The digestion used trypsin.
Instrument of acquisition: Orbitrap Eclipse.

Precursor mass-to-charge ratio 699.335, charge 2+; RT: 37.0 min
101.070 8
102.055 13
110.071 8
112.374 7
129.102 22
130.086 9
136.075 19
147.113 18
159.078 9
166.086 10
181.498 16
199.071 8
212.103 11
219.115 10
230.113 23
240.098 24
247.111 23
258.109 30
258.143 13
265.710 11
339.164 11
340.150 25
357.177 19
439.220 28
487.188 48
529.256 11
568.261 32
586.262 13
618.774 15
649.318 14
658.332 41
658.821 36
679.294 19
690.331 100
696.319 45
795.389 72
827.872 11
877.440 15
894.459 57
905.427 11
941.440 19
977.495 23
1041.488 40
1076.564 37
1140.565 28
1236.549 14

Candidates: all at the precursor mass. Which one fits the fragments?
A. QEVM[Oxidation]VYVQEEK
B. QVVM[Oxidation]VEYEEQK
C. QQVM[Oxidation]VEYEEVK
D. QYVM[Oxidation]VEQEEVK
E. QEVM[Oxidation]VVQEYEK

E: QEVM[Oxidation]VVQEYEK. Count of matched b and y ions: 7 for A, 2 for B, 1 for C, 1 for D and 10 for E.

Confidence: 99%
Annotation: 101.07: a1, 102.06: Imm-E, 129.10: y1-H2O, 130.09: y1-NH3, 136.08: Imm-Y, 147.11: y1, 219.12: internal VM[Oxidation]-CO, 230.11: a2, 240.10: b2-H2O, 247.11: internal VM[Oxidation], 258.11: b2, 258.14: y2-H2O, 339.16: b3-H2O, 340.15: b3-NH3, 357.18: b3, 439.22: y3, 487.19: b4-NH3, 568.26: y4, 679.29: y5-NH3, 690.33: p-H2O++, 696.32: y5, 795.39: y6, 877.44: y7-NH3, 894.46: y7, 941.44: b8-H2O, 977.50: y8-CH4SO, 1041.49: y8, 1076.56: y9-CH4SO, 1140.57: y9